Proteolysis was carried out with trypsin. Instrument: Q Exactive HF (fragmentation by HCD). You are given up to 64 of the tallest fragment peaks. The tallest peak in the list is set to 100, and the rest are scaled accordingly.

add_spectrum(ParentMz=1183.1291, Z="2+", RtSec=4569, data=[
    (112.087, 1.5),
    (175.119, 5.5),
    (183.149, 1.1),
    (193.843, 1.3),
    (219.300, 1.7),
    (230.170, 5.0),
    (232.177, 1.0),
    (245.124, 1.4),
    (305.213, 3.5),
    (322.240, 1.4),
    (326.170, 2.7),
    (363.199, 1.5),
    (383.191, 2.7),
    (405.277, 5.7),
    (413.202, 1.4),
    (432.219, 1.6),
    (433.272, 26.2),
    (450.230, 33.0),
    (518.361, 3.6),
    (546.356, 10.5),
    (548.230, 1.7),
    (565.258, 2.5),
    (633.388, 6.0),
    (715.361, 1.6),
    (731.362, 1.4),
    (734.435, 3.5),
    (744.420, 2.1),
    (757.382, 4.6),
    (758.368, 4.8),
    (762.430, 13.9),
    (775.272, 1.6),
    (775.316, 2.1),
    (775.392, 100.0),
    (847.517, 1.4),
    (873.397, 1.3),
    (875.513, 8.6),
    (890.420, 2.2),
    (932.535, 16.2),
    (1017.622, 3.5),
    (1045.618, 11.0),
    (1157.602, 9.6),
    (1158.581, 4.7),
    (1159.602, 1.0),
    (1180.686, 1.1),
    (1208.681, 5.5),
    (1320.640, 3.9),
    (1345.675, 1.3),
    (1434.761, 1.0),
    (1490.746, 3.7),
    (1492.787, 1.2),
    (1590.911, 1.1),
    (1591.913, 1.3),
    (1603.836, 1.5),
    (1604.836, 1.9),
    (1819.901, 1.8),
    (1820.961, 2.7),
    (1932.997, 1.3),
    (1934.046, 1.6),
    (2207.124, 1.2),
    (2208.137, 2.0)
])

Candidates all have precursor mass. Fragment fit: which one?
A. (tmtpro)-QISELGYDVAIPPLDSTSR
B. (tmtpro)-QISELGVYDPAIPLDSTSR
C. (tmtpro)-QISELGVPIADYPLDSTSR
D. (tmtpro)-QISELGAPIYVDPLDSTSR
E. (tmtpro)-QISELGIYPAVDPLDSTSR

Pick E, (tmtpro)-QISELGIYPAVDPLDSTSR.

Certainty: 99%
Marked peaks: 112.087 Imm-R-NH3, 175.119 y1, 245.124 y2-NH3, 305.213 intact tag, 326.170 int. DPL, 363.199 y3, 383.191 int. PAVD, 405.277 a1, 413.202 int. PLDS, 432.219 y4-H2O, 433.272 b1, 450.230 y4, 518.361 a2, 546.356 b2, 548.230 y5-NH3, 565.258 y5, 633.388 b3, 734.435 a4, 744.420 b4-H2O, 757.382 y7-H2O, 758.368 y7-NH3, 762.430 b4, 775.392 y7, 847.517 a5, 873.397 y8-NH3, 875.513 b5, 890.420 y8, 932.535 b6, 1017.622 a7, 1045.618 b7, 1180.686 a8, 1208.681 b8, 1320.640 y12, 1490.746 y14, 1603.836 y15, 1604.836 y15 isotope, 1819.901 y17, 1932.997 y18